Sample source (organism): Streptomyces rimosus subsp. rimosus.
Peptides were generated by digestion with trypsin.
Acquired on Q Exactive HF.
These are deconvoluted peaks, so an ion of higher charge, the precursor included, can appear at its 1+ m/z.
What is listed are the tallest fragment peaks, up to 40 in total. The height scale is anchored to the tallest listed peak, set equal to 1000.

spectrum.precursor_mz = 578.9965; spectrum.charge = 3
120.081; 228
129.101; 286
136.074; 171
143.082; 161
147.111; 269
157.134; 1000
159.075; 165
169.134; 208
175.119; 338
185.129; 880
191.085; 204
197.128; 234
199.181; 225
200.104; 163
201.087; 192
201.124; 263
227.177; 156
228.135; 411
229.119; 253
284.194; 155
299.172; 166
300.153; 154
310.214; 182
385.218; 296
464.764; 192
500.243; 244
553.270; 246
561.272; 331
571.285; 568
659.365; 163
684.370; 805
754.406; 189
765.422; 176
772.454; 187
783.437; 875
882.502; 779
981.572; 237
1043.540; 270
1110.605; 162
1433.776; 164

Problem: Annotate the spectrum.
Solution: 147.111 [y1 +K], 385.218 [y3 +HT], 500.243 [y4 +D], 571.285 [y5 +A], 684.370 [y6 +L], 783.437 [y7 +V], 882.502 [y8 +V], 981.572 [y9 +V], 1110.605 [y10 +E], 185.129 [b2 +AL], 284.194 [b3 +V], 754.406 [b8], 129.101 [y1-H2O], 553.270 [y5-H2O], 765.422 [y7-H2O], 1433.776 [y14-H2O], 157.134 [a2], 143.082 [int. AA], 200.104 [int. QA], 201.087 [int. AE], 201.124 [int. EV-CO], 228.135 [int. VQ], 229.119 [int. EV], 299.172 [int. VQA], 300.153 [int. AEV]

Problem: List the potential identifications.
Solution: ALVQAAAEVVVLADHTK 0.99

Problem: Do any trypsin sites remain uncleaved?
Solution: None present.

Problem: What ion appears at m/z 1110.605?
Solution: m/z: 1110.605 | Ion: y10 | Description: the last 10 residues (EVVVLADHTK), charge 1+

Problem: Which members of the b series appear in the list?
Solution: b2, b3 and b8.

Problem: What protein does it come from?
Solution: HTH-type transcriptional repressor GlcR (glcR, A0ABY3YZD9), residues 183 to 199.